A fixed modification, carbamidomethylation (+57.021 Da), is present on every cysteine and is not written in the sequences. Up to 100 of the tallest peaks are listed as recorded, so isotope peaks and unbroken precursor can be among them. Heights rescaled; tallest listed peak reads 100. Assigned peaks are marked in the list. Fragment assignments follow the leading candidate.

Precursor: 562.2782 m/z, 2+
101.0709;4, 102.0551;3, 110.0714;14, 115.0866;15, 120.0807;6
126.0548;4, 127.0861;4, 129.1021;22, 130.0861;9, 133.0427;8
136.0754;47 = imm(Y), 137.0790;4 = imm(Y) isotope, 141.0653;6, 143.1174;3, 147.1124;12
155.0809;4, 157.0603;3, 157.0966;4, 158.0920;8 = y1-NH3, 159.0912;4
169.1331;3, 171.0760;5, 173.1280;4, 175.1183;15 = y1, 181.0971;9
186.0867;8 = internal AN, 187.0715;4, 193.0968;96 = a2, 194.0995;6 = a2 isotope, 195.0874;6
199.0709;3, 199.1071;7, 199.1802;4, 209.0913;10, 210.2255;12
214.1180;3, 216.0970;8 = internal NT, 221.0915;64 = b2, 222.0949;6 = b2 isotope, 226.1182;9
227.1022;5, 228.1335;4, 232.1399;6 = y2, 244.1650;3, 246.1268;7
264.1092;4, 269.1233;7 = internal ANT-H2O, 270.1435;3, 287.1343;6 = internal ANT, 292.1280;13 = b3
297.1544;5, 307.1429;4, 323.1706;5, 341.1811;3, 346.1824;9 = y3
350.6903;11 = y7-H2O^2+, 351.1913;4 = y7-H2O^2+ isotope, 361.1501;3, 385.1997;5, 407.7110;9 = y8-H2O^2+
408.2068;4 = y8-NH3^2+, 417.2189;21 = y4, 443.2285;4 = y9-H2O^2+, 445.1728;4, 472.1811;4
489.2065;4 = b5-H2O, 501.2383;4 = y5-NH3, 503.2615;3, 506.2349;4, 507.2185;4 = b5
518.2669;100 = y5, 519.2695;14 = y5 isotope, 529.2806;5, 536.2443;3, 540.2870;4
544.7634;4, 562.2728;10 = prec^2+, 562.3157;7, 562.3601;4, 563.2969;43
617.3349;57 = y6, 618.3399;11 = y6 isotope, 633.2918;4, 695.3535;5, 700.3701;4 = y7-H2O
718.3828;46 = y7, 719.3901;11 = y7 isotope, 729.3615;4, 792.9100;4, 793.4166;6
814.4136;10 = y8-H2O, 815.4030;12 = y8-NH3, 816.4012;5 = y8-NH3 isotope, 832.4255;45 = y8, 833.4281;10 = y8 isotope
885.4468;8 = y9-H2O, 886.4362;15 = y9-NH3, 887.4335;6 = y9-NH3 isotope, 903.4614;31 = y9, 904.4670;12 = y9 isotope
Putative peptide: GYANTVTANGR
Confidence: confident
Modified residues: none
Theoretical neutral mass: 1122.5418 Da
Intensity explained: 68%
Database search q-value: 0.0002
Order taken from the database: G1-Y2

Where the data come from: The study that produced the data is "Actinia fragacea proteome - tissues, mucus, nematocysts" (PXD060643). Biological source: Actinia fragacea. Experimental condition: extract: SDT buffer protein extract, trypsin digest. The sample was digested using trypsin. The experiment used Q Exactive HF as its mass spectrometer.